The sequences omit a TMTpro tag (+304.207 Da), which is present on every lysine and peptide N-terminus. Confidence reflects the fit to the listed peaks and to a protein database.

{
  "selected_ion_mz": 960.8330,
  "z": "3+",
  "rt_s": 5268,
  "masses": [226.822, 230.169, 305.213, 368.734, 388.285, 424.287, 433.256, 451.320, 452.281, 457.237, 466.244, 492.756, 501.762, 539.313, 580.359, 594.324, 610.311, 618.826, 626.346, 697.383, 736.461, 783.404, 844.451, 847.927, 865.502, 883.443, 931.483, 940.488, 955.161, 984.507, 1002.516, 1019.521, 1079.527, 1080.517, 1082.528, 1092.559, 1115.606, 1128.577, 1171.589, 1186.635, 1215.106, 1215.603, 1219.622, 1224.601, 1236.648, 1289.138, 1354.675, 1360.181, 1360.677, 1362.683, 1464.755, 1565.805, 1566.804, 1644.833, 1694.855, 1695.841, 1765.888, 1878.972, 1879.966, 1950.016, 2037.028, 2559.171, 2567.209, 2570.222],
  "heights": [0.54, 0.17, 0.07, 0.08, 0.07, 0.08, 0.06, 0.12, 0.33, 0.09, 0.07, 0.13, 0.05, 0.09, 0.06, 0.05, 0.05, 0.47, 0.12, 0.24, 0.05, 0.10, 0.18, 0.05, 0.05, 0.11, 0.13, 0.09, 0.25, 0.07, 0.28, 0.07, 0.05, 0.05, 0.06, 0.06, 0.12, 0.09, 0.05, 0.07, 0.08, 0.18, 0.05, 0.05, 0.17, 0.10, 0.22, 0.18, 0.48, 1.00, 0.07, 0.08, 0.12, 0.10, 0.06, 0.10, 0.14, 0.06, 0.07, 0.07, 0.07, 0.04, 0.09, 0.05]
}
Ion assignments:
y7^2: 618.83
b1: 452.28
b7: 1002.52
precursor-NH3^3: 955.16
b4: 697.38
b19^2: 1215.60
b5: 844.45
y7: 1236.65
y12: 1765.89
b6: 931.48
b3: 626.35
y1: 451.32
b8: 1115.61
y10 M+1: 1566.80
y12^2: 883.44
y10^2: 783.40
b13: 1644.83
b2: 539.31
y19^2: 1215.11
y3^2: 368.73
a1: 424.29
y10: 1565.81
y13 M+1: 1879.97
y15: 2037.03
b7-H2O: 984.51
whole tag: 305.21
y9: 1464.76
y14: 1950.02
b9: 1186.64
y11: 1694.86
y2: 580.36
y4^2: 433.26
y16^2: 1092.56
y13: 1878.97
y7-NH3^2: 610.31
y3: 736.46
y18^2: 1171.59
y7-NH3: 1219.62
y4: 865.50
y11^2: 847.93
Possible identities: {"FSSAFSALAETLDNQEEREK": "99%"}
Elemental formula: C113[13C]14H200N28[15N]4O43 | Bonds covered: 16 of 19 | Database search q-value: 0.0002 | Precursor neutral mass: 2879.477 Da | Residues whose order the peaks leave open: L12-D13, N14-E16

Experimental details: Digestion: trypsin. Analysis was carried out on Orbitrap Fusion Lumos.